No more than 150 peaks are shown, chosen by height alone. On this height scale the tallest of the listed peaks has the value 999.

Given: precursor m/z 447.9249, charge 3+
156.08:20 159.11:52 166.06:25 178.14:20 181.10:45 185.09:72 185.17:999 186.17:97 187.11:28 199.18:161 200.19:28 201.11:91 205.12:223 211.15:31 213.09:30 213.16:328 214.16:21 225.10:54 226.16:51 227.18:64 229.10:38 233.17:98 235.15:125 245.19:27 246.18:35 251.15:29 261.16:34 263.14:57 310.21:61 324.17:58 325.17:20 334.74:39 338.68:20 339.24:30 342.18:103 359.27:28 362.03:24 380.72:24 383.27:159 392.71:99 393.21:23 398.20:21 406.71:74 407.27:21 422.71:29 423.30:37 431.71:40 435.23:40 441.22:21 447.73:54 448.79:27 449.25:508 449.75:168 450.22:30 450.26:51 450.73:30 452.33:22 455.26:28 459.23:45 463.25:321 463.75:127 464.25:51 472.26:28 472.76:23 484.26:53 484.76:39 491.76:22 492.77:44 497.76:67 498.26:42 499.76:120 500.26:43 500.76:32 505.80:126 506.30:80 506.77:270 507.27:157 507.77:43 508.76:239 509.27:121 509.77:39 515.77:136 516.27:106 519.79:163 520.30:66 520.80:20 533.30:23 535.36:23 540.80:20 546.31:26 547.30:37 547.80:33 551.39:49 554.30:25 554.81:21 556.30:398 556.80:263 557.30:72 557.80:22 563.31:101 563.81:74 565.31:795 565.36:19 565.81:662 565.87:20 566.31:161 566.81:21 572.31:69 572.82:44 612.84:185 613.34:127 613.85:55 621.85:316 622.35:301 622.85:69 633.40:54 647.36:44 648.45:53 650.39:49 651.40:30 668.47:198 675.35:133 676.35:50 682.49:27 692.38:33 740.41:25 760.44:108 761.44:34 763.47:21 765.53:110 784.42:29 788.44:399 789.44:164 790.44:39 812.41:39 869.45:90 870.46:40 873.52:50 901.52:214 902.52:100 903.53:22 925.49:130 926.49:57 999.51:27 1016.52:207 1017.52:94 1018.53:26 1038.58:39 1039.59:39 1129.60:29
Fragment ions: 205.12 (y2 +SV) | 342.18 (y3 +H) | 455.26 (y4 +L) | 740.41 (y6 +RE) | 869.45 (y7 +E) | 435.23 (y7(2+)) | 1016.52 (y8 +F) | 508.76 (y8(2+)) | 1129.60 (y9 +L) | 565.31 (y9(2+)) | 621.85 (y10(2+) +L) | 213.16 (b2 +VL) | 612.84 (b10(2+)) | 187.11 (y2-H2O) | 324.17 (y3-H2O) | 499.76 (y8-H2O(2+)) | 556.30 (y9-H2O(2+)) | 185.17 (a2) | 199.18 (internal LL-CO) | 225.10 (internal HS) | 227.18 (internal LL) | 233.17 (internal LF-CO) | 251.15 (internal LH) | 261.16 (internal LF) | 546.31 (internal LFER) | 186.17 (a2 isotope) | 200.19 (internal LL-CO isotope) | 214.16 (b2 isotope) | 325.17 (y3-H2O isotope) | 500.26 (y8-H2O(2+) isotope) | 500.76 (y8-H2O(2+) 2nd isotope) | 509.27 (y8(2+) isotope) | 509.77 (y8(2+) 2nd isotope) | 556.80 (y9-H2O(2+) isotope) | 557.30 (y9-H2O(2+) 2nd isotope) | 557.80 (y9-H2O(2+) 3rd isotope) | 565.81 (y9(2+) isotope) | 566.31 (y9(2+) 2nd isotope) | 566.81 (y9(2+) 3rd isotope) | 613.34 (b10(2+) isotope) | 613.85 (b10(2+) 2nd isotope) | 622.35 (y10(2+) isotope) | 622.85 (y10(2+) 2nd isotope) | 870.46 (y7 isotope) | 1017.52 (y8 isotope) | 1018.53 (y8 2nd isotope)
Possible sequences:
#1 VLLFERELHSV	99%
Matched intensity: 49%; Bonds covered: 9 of 10; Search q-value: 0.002; Source protein: RAD50-interacting protein 1 (RINT1, Q6NUQ1); Residues: 405-415; Species: Homo sapiens; Order taken from the database: R6-E7

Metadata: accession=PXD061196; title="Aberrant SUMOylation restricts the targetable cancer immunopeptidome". The sample under study is from Homo sapiens. Sample details: strain: Karpas-1106P; material: cells (cell line); health: primary mediastinal large B-cell lymphoma; extract: HLA class-I bound peptides (W6/32 immunopurification). The workflow contained no protease digestion step. Note that the data were acquired on Q Exactive with HCD fragmentation.